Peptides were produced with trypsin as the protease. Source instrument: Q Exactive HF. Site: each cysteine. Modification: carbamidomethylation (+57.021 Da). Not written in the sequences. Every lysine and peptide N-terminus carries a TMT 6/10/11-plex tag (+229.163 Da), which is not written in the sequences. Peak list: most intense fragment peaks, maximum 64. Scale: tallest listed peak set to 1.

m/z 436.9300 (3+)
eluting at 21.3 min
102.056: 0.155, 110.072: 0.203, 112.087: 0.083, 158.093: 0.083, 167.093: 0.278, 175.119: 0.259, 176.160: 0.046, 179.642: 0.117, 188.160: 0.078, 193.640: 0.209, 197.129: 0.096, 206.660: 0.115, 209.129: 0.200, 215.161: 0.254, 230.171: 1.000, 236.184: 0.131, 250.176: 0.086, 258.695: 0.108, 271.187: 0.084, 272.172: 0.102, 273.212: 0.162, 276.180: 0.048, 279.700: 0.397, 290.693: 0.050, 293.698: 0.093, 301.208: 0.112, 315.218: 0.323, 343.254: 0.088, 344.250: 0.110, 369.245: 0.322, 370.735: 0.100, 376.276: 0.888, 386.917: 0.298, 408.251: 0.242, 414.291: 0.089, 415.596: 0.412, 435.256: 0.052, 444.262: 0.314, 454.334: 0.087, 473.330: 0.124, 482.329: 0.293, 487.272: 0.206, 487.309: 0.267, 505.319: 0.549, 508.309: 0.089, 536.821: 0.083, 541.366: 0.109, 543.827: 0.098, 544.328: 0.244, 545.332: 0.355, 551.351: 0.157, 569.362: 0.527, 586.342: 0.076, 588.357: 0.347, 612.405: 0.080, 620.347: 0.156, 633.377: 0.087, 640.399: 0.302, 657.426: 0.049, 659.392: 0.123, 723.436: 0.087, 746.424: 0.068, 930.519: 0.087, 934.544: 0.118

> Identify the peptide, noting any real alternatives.
RLSAM(+15.99)EK, probability 0.99

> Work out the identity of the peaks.
230.171	tag ion
376.276	y1
505.319	y2
569.362	b3-NH3
415.596	parent-CH4SO+++
588.357	y3-CH4SO
640.399	b4-NH3
482.329	b2-NH3
487.309	y2-H2O
193.640	b1++
102.056	immonium E
659.392	y4-CH4SO
293.698	b3++
112.087	immonium R-NH3
746.424	y5-CH4SO
657.426	b4

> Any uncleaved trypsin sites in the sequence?
n = 1; after R1.

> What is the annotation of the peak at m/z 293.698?
The peak at m/z 293.698 is b3++: the first 3 residues (RLS), charge 2+.

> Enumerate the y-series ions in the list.
y1 and y2.